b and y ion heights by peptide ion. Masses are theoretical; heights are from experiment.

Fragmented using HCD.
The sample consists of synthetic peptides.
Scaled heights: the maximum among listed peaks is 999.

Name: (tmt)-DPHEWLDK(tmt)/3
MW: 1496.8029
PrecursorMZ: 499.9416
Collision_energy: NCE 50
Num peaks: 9
290.158 60 b3++
345.197 999 b1+
376.276 260 y1+
442.250 330 b2+
491.303 140 y2+
579.309 80 b3+
604.387 80 y3+
708.351 20 b4+
790.466 20 y4+

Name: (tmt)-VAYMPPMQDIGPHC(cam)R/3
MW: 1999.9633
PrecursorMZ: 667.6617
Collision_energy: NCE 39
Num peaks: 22
175.119 170 y1+
236.608 30 y3++
285.134 60 y4++
313.645 80 y5++
329.239 230 b1+
335.150 70 y2+
370.187 20 y6++
400.276 400 b2+
472.209 80 y3+
563.339 999 b3+
569.261 240 y4+
605.776 40 y10++
626.283 310 y5+
654.303 80 y11++
694.380 939 b4+
739.367 310 y6+
854.394 130 y7+
982.452 90 y8+
1019.526 20 b7+
1113.493 60 y9+
1210.546 110 y10+
1307.598 20 y11+

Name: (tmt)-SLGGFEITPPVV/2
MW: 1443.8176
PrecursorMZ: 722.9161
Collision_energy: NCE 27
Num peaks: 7
314.207 50 y3+
411.260 999 y4+
512.308 70 y5+
691.398 20 b5+
820.440 80 b6+
933.524 150 b7+
1034.572 699 b8+

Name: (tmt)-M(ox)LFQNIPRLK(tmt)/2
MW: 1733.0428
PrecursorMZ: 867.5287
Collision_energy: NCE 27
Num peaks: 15
376.276 410 y1+
377.206 589 b1+
489.360 130 y2+
490.290 360 b2+
637.358 260 b3+
679.430 90 y9++
679.894 180 b9++
742.514 999 y4+
855.598 230 y5+
879.460 160 b5+
969.641 210 y6+
992.544 400 b6+
1097.699 240 y7+
1244.768 260 y8+
1357.852 200 y9+

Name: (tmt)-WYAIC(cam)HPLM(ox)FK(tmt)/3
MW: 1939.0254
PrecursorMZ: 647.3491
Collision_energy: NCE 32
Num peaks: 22
335.693 70 y3++
376.276 370 y1+
392.235 90 y4++
416.250 130 b1+
440.762 969 y5++
509.291 100 y6++
523.344 579 y2+
530.765 579 b6++
579.313 220 b2+
589.307 70 y7++
635.834 300 b8++
650.350 470 b3+
670.380 490 y3+
709.352 130 b9++
762.899 50 y10++
763.434 679 b4+
782.886 40 b10++
783.464 160 y4+
880.516 500 y5+
923.465 999 b5+
1017.575 30 y6+
1060.524 450 b6+

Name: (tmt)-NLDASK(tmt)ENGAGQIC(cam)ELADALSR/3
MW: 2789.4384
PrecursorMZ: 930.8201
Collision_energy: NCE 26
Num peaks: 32
175.119 120 y1+
262.151 50 y2+
344.213 120 b1+
375.235 40 y3+
446.272 999 y4+
457.297 60 b2+
544.329 110 b6++
561.299 90 y5+
572.324 569 b3+
608.851 250 b7++
632.336 40 y6+
643.361 80 b4+
665.872 230 b8++
694.383 120 b9++
729.901 300 b10++
730.393 220 b5+
745.420 130 y7+
758.412 90 b11++
822.441 390 b12++
874.463 60 y8+
878.983 350 b13++
958.999 110 b14++
1023.520 180 b15++
1034.494 140 y9+
1110.068 390 y19++
1115.581 50 b17++
1147.578 70 y10+
1167.582 60 y20++
1173.094 440 b18++
1208.613 50 b19++
1308.671 40 b21++
1332.658 60 y12+

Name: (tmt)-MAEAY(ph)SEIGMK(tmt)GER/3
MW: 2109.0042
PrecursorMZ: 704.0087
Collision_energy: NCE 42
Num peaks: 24
175.119 999 y1+
304.162 60 y2+
359.724 80 y4++
425.244 60 y5++
432.248 400 b2+
453.755 280 y6++
510.297 380 y7++
561.290 589 b3+
574.818 30 y8++
618.334 90 y9++
632.328 559 b4+
718.441 40 y4+
739.849 30 y10++
775.368 50 y11++
849.481 50 y5+
875.357 170 b5+
906.503 190 y6+
962.389 60 b6+
968.453 30 b13++
1019.587 70 y7+
1091.432 130 b7+
1148.630 20 y8+
1235.661 50 y9+
1261.537 20 b9+

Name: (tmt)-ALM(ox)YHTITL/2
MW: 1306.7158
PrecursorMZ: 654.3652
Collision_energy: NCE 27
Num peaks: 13
233.150 110 y2+
346.234 20 y3+
431.228 320 b5++
447.281 10 y4+
481.752 999 b6++
538.294 639 b7++
561.327 30 b3+
584.340 30 y5+
588.818 569 b8++
724.390 80 b4+
861.449 110 b5+
962.497 30 b6+
1075.581 10 b7+

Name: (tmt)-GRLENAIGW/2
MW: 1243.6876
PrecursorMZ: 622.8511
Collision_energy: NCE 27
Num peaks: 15
205.097 180 y1+
262.119 440 y2+
343.213 110 b4++
375.203 40 y3+
400.235 110 b5++
435.753 350 b6++
443.293 30 b2+
492.295 999 b7++
520.806 619 b8++
556.377 10 b3+
685.419 50 b4+
799.462 30 b5+
870.500 140 b6+
983.584 250 b7+
1040.605 130 b8+

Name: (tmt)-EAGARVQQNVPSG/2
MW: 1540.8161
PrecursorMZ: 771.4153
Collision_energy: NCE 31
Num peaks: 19
163.071 20 y2+
260.124 639 y3+
359.213 110 b1+
430.250 40 b2+
471.272 30 b7++
487.271 20 b3+
535.301 50 b8++
558.308 20 b4+
592.323 619 b9++
641.857 999 b10++
690.383 90 b11++
714.410 20 b5+
733.899 90 b12++
813.478 10 b6+
941.537 20 b7+
1069.595 20 b8+
1112.581 30 y11+
1183.618 110 y12+
1282.707 160 b10+

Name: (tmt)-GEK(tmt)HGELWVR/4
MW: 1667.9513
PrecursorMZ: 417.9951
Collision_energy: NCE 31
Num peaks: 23
175.119 267 y1+
230.637 23 y3++
274.187 163 y2+
287.179 46 y4++
304.189 314 b4+++
323.196 302 b5+++
366.210 407 b6+++
387.250 999 b3++
403.905 93 b7+++
416.234 105 b2+
418.582 105 y8+++
448.741 46 y7++
455.779 325 b4++
460.267 488 y3+
465.931 23 b8+++
484.290 151 b5++
498.954 46 b9+++
548.811 372 b6++
573.351 395 y4+
605.353 105 b7++
698.393 23 b8++
702.393 128 y5+
759.415 337 y6+

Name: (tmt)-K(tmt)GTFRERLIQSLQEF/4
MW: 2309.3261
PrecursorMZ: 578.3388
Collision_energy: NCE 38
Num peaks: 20
166.086 999 y1+
294.218 60 b1++
295.129 20 y2+
350.227 20 b5+++
373.252 20 b3++
445.275 80 b7+++
446.786 10 b4++
482.970 30 b8+++
520.664 90 b9+++
524.837 30 b5++
563.351 220 b10+++
589.358 30 b6++
592.361 639 b11+++
630.056 440 b12+++
667.409 160 b7++
672.742 569 b13+++
715.756 140 b14+++
844.522 30 b10++
888.038 40 b11++
944.580 30 b12++